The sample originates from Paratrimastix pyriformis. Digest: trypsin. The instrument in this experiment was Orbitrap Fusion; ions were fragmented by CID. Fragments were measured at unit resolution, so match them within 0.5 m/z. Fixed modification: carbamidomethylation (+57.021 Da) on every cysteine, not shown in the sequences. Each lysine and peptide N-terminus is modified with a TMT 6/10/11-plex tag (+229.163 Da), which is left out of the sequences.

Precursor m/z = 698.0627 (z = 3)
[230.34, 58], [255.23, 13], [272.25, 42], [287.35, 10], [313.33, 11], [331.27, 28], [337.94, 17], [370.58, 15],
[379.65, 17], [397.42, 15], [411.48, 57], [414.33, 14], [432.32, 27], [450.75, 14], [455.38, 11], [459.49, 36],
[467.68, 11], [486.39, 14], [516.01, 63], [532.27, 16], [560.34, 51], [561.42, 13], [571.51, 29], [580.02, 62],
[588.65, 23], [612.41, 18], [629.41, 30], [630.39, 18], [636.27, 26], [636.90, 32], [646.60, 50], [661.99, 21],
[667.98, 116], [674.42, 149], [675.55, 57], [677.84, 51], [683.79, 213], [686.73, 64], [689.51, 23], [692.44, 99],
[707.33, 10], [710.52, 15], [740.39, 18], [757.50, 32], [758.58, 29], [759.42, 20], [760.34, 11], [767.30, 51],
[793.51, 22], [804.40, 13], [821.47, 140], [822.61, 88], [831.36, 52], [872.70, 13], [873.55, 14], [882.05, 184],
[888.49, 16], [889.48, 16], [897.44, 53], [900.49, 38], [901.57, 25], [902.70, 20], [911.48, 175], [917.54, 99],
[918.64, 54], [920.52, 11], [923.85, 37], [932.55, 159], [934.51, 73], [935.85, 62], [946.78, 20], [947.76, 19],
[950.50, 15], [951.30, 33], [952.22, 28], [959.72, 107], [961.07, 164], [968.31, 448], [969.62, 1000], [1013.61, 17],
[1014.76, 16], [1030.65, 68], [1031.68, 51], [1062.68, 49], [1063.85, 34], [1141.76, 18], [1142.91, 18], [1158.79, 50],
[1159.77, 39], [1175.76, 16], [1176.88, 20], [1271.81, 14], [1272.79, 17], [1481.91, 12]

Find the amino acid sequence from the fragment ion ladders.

Precursor neutral mass is 2091.166 Da (m/z 698.0627, charge state 3+).

y ladder (C-terminus first), start = water + proton (19.018):
y2 272.25: +253.23 = a gap, perhaps P + R
y3 629.41: +357.16 = K(+229.16)
y4 757.50: +128.09 = Q
y5 917.54: +160.04 = C(+57.02)
y6 1030.65: +113.11 = L/I
y8 1271.81: +241.16 = a gap, perhaps L/I + Q
From the final y ion to the whole peptide (MH+): 820.36 = a gap, not read here

b ladder from the N-terminus, baseline proton = 1.007:
b1 331.27: +330.26 = T with the terminal +229.16
b2 432.32: +101.05 = T
b3 560.34: +128.02 = Q
b4 674.42: +114.08 = N
b5 821.47: +147.05 = F
b6 934.51: +113.04 = L/I
b7 1062.68: +128.17 = Q

From these steps alone: TTQNFLQLCQK[gap 253.23]. Mass does not tell L from I, so L stands for either.

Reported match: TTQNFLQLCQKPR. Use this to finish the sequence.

PR accounts for the 253.23 gap (calc. 253.154).
Whole peptide: calculated 2091.166 Da, measured 2091.166.

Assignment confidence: 0.99
Annotated peaks: 911.48 b11++; 674.42 b4+; 821.47 b5+; 959.72 b12++; 917.54 y5+; 692.44 precursor-H2O+++; 822.61 b5+ isotope; 934.51 b6+; 1030.65 y6+; 516.01 y6++; 675.55 b4+ isotope; 918.64 y5+ isotope; 560.34 b3+; 1031.68 y6+ isotope; 1062.68 b7+; 272.25 y2+; 900.49 y5-NH3+; 1063.85 b7+ isotope; 757.50 y4+; 629.41 y3+; 331.27 b1+; 432.32 b2+; 901.57 y5-NH3+ isotope; 793.51 a5+; 1271.81 y8+; 561.42 b3+ isotope